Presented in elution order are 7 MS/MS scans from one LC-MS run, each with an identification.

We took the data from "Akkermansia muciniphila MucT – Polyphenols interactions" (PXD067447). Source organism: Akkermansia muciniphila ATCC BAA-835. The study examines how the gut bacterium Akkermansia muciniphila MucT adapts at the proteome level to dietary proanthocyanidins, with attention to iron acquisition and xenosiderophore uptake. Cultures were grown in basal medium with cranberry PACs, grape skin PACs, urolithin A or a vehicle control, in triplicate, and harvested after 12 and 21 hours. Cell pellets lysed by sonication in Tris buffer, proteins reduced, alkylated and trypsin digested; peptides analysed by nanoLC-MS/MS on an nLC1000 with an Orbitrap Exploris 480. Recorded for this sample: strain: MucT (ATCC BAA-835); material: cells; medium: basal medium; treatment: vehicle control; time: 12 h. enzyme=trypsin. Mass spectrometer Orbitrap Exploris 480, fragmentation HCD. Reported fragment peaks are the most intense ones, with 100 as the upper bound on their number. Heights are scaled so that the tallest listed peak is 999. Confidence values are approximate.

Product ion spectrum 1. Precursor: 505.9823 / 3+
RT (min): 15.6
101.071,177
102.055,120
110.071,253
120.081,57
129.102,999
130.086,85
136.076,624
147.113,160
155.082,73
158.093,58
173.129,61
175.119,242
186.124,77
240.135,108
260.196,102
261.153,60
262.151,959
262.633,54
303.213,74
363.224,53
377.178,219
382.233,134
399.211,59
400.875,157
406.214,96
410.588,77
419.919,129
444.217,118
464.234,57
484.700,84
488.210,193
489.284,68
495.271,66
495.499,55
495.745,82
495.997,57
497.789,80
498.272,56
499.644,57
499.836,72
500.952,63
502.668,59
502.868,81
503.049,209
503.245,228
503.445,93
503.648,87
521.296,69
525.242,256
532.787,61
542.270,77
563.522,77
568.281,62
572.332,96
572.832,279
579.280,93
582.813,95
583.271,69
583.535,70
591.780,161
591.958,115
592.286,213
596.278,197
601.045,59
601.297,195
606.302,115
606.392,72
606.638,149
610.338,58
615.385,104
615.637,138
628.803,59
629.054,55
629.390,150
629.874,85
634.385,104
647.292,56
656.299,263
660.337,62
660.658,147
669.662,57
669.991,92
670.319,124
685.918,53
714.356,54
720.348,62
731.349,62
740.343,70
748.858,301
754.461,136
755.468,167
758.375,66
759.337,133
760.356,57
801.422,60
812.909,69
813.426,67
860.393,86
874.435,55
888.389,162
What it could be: {"RIGHGLKPFHIIK": "highly likely"}
Protein: Sugar transferase (Amuc_2080, B2UPB8) | Position in protein: 66-78
Identified fragments: 147.11 y1; 260.20 y2; 754.46 y6; 521.30 b5; 261.15 b5^2; 634.39 b6; 572.33 b10^2; 129.10 y1-H2O; 130.09 y1-NH3; 110.07 H immonium; 120.08 F immonium

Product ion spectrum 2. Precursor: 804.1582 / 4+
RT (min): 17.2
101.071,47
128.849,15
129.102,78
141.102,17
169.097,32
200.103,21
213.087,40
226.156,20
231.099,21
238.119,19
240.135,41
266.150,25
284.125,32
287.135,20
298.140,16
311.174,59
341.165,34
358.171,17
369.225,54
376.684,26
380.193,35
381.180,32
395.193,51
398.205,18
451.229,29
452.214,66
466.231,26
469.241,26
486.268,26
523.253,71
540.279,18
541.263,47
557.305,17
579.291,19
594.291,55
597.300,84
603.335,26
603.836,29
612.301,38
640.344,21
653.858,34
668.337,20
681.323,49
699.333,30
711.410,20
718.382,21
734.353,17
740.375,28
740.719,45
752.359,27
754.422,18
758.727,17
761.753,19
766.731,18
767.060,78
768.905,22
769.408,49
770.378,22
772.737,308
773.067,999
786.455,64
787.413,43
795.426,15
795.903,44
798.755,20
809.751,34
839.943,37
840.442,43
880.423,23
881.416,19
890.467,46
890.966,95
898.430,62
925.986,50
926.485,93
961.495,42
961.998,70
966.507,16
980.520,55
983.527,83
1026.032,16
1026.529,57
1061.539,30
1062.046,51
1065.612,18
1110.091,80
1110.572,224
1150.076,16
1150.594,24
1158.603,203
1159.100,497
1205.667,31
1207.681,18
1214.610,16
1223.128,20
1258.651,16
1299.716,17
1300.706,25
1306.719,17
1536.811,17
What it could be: {"ETAPAAASAQPPAEAATAATETPKPEKQEPPR": "almost certain"}
Protein: Tetratricopeptide TPR_2 repeat protein (Amuc_1943, B2UNP0) | Position in protein: 877-908
Identified fragments: 369.23 y3; 754.42 y6; 980.52 y8; 1205.67 y10; 603.34 y10^2; 1306.72 y11; 653.86 y11^2; 718.38 y12^2; 1536.81 y13; 768.91 y13^2; 839.94 y15^2; 890.47 y16^2; 925.99 y17^2; 961.50 y18^2; 1026.03 y19^2; 1061.54 y20^2; 740.38 y21^3; 1158.60 y22^2; 772.74 y22^3; 231.10 b2; 541.26 b6; 612.30 b7; 699.33 b8; 770.38 b9; 898.43 b10; 795.43 y14-H2O^2; 795.90 y14-NH3^2; 1150.08 y22-NH3^2; 213.09 b2-H2O; 284.13 b3-H2O; 381.18 b4-H2O; 452.21 b5-H2O; 523.25 b6-H2O; 594.29 b7-H2O; 681.32 b8-H2O; 752.36 b9-H2O; 880.42 b10-H2O; 881.42 b10-NH3; 240.14 internal APA; 266.15 internal PPA; 287.14 internal SAQ; 298.14 internal PAE; 311.17 internal APAA; 358.17 internal ASAQ; 395.19 internal PPAE; 398.21 internal PAAAS; 466.23 internal PPAEA; 469.24 internal PAAASA; 101.07 Q immonium; 603.84 y10^2 isotope; 840.44 y15^2 isotope; 890.97 y16^2 isotope; 926.49 y17^2 isotope; 962.00 y18^2 isotope; 1062.05 y20^2 isotope; 1159.10 y22^2 isotope

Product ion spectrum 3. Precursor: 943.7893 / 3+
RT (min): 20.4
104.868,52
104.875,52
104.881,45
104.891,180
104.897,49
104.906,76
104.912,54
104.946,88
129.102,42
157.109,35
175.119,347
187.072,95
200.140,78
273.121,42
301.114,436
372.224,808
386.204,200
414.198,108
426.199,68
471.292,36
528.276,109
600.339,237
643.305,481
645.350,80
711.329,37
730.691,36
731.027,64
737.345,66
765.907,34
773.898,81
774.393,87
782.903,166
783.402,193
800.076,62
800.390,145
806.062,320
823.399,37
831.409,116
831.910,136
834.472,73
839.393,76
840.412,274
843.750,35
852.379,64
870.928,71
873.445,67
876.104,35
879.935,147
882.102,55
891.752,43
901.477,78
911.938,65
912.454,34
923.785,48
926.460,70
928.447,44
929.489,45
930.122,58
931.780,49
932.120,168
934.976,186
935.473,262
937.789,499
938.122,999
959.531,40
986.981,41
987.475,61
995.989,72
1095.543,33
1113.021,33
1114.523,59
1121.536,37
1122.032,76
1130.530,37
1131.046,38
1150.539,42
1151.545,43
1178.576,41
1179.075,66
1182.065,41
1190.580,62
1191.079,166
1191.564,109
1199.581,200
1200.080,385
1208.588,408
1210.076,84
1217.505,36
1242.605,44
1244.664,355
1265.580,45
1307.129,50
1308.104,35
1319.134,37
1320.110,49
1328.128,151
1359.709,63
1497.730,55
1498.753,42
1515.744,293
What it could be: {"GENIPEAQPVDDSYDARRLEENRR": "highly likely"}
Protein: PDZ/DHR/GLGF domain protein (Amuc_0175, B2ULX5) | Position in protein: 351-374
Identified fragments: 175.12 y1; 600.34 y9^2; 782.90 y12^2; 840.41 y13^2; 995.99 y16^2; 1095.54 y18^2; 1208.59 y20^2; 843.75 y21^3; 187.07 b2; 301.11 b3; 414.20 b4; 711.33 b7; 839.39 b8; 1150.54 b11; 1265.58 b12; 1328.13 b23^2; 157.11 y1-H2O; 773.90 y12-H2O^2; 774.39 y12-NH3^2; 831.41 y13-H2O^2; 831.91 y13-NH3^2; 986.98 y16-H2O^2; 987.48 y16-NH3^2; 1151.55 y19-NH3^2; 1199.58 y20-H2O^2; 1200.08 y20-NH3^2; 1319.13 b23-H2O^2; 273.12 a3; 386.20 a4; 937.79 precursor-H2O^3; 938.12 precursor-NH3^3; 426.20 internal PEAQ; 528.28 internal RLEE; 783.40 y12^2 isotope

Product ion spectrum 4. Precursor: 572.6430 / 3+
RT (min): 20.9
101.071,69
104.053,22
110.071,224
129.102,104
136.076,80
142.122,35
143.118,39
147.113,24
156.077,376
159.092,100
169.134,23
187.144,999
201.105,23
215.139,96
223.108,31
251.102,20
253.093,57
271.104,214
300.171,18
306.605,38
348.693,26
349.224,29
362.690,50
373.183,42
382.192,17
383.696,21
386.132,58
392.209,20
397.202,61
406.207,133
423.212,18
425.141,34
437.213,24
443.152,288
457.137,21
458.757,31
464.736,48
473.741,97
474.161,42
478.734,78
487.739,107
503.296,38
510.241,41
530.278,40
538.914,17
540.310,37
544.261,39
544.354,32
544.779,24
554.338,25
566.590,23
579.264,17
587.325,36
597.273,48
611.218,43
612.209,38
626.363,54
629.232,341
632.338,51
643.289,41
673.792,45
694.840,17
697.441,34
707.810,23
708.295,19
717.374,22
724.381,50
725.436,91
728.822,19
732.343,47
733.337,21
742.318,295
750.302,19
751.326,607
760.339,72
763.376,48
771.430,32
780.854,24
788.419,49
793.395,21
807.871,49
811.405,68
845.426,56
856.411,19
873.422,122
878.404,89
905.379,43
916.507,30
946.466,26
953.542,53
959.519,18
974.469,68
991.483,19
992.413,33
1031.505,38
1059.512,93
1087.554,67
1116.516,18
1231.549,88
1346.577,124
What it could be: {"IIRENVLDMEEARK": "highly likely"}
Protein: Gamma-glutamyl phosphate reductase (proA, B2UNZ6) | Position in protein: 47-60
Identified fragments: 147.11 y1; 503.30 y4; 632.34 y5; 763.38 y6; 382.19 y6^2; 878.40 y7; 991.48 y8; 626.36 b5; 725.44 b6; 953.54 b8; 129.10 y1-H2O; 373.18 y6-H2O^2; 974.47 y8-NH3; 487.74 y8-NH3^2; 697.44 a6; 104.05 M immonium
Probably co-isolated: TISERHSYLWGDDH/3 at m/z 572.60, with 156.08 y1; 215.14 b2; 271.10 y2; 386.13 y3; 443.15 y4; 629.23 y5; 742.32 y6; 811.41 b7; 905.38 y7; 992.41 y8; 1087.55 b9

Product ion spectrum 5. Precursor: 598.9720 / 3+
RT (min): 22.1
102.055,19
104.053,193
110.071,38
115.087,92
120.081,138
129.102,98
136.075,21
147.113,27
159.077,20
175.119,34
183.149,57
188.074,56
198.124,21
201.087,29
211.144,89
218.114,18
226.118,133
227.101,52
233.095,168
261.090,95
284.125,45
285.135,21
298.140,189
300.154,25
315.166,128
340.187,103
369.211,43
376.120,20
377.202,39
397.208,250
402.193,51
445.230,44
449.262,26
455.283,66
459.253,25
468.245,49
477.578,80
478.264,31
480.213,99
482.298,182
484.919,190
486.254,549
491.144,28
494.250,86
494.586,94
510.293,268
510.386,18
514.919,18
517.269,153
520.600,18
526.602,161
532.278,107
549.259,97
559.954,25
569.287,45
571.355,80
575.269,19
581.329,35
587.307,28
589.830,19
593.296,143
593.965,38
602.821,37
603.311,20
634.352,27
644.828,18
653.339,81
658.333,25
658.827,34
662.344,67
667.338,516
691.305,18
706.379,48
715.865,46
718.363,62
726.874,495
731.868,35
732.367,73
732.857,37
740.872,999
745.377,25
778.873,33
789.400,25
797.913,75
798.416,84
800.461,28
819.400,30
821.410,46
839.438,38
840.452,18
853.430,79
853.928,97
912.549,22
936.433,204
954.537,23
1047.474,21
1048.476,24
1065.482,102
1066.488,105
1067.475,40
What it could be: {"RNMFIKEREEFPQA": "almost certain"}
Protein: UDP-N-acetylmuramoyl-L-alanyl-D-glutamate--2,6-diaminopimelate ligase (murE, B2UPL3) | Position in protein: 488-501
Identified fragments: 218.11 y2; 315.17 y3; 402.19 b3; 549.26 b4; 662.34 b5; 602.82 b9^2; 667.34 b10^2; 740.87 b11^2; 789.40 b12^2; 853.43 b13^2; 201.09 y2-NH3; 298.14 y3-NH3; 658.33 b10-H2O^2; 658.83 b10-NH3^2; 731.87 b11-H2O^2; 732.37 b11-NH3^2; 634.35 a5; 593.30 precursor-NH3^3; 102.06 E immonium; 104.05 M immonium; 120.08 F immonium; 853.93 b13^2 isotope
Probably co-isolated: MEDDIICTEK/2 at m/z 598.76, with 147.11 y1; 261.09 b2; 376.12 b3; 377.20 y3; 480.21 y4; 491.14 b4; 706.38 y6; 821.41 y7; 936.43 y8; 1065.48 y9

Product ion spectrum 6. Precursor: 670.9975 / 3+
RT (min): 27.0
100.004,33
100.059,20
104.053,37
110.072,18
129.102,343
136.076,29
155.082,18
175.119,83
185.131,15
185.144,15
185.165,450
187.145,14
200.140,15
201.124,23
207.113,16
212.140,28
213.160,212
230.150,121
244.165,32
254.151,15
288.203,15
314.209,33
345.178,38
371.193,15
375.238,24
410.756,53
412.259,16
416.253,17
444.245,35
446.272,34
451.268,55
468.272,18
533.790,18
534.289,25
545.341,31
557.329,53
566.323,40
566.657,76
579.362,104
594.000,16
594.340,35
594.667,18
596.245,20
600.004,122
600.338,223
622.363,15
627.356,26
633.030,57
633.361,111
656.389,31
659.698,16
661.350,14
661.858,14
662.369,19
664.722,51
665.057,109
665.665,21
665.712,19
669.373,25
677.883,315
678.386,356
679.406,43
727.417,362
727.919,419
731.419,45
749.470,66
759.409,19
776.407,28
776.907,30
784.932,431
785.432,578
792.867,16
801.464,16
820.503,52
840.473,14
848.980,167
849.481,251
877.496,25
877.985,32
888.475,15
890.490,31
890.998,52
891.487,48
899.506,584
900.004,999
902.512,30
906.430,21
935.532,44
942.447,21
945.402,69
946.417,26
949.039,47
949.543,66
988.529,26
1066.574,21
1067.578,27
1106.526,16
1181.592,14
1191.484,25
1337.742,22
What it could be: {"KALNECNGDMDAAVKYLR": "highly likely"}
Protein: Elongation factor Ts (tsf, B2UPX5) | Position in protein: 25-42
Identified fragments: 175.12 y1; 288.20 y2; 451.27 y3; 579.36 y4; 749.47 y6; 375.24 y6^2; 820.50 y7; 410.76 y7^2; 935.53 y8; 468.27 y8^2; 1066.57 y9; 533.79 y9^2; 1181.59 y10; 792.87 y14^2; 906.43 y16^2; 200.14 b2; 945.40 b9; 1191.48 b11; 596.25 b11^2; 104.05 M immonium; 136.08 Y immonium; 1067.58 y9 isotope
Probably co-isolated: LVTKDVPIRQEWVGTLR/3 at m/z 670.72, with 213.16 b2; 314.21 b3; 446.27 y4; 545.34 y5; 557.33 b5; 731.42 y6; 988.53 y8

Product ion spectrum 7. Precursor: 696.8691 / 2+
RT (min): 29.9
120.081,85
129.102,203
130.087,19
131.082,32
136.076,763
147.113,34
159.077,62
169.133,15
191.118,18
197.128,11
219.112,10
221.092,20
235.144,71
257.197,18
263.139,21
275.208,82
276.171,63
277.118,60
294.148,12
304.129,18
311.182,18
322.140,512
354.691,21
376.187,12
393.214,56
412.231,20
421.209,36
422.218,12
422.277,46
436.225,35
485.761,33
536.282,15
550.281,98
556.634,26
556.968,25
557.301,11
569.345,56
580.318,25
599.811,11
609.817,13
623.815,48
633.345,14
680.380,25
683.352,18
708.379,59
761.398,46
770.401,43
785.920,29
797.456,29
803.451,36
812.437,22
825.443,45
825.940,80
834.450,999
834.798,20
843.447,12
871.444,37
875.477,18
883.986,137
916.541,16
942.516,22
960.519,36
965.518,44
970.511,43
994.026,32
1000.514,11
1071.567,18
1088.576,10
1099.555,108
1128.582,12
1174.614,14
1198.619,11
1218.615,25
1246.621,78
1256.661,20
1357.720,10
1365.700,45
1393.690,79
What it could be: {"AFEELGLSGWRK": "highly likely"}
Protein: Hydroxymethylbilane synthase (Amuc_0090, B2ULP1) | Position in protein: 304-315
Identified fragments: 147.11 y1; 633.35 y5; 803.45 y7; 916.54 y8; 1174.61 y10; 219.11 b2; 1246.62 b11; 623.82 b11^2; 129.10 y1-H2O; 130.09 y1-NH3; 191.12 a2; 120.08 F immonium
Probably co-isolated: TGYVPGRTPAQYVEFFKK/3 at m/z 696.70, with 159.08 b2; 275.21 y2; 322.14 b3; 421.21 b4; 422.28 y3; 569.35 y4; 797.46 y6; 960.52 y7; 1000.51 b10; 1088.58 y8; 1128.58 b11; 1256.66 y10; 1357.72 y11